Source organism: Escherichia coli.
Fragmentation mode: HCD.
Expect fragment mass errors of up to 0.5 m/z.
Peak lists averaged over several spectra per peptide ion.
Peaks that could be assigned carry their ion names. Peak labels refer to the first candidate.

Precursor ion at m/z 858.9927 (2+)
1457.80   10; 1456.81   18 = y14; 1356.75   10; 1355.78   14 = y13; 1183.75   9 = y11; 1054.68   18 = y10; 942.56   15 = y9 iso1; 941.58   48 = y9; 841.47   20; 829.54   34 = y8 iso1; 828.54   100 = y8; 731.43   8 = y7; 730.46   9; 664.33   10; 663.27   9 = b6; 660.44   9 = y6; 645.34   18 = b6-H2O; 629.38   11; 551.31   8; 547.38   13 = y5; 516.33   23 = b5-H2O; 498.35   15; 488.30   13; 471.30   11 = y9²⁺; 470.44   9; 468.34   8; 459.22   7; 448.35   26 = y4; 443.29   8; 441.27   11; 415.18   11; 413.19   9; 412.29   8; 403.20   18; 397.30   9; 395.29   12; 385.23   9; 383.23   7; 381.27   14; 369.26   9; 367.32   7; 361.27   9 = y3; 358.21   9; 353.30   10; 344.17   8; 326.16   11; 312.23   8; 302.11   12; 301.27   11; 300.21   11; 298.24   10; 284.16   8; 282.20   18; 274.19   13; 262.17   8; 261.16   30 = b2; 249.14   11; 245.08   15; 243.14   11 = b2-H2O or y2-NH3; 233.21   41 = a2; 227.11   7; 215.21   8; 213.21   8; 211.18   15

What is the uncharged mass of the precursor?
With 1.00728 as the proton mass, (m/z − 1.00728) × 2 = 1715.971 Da.

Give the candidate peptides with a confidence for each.
IFTGDEILPALVSTLK
Confidence in the match: 99%

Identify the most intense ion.
m/z 828.54 = y8; the last 8 residues (PALVSTLK), charge 1+.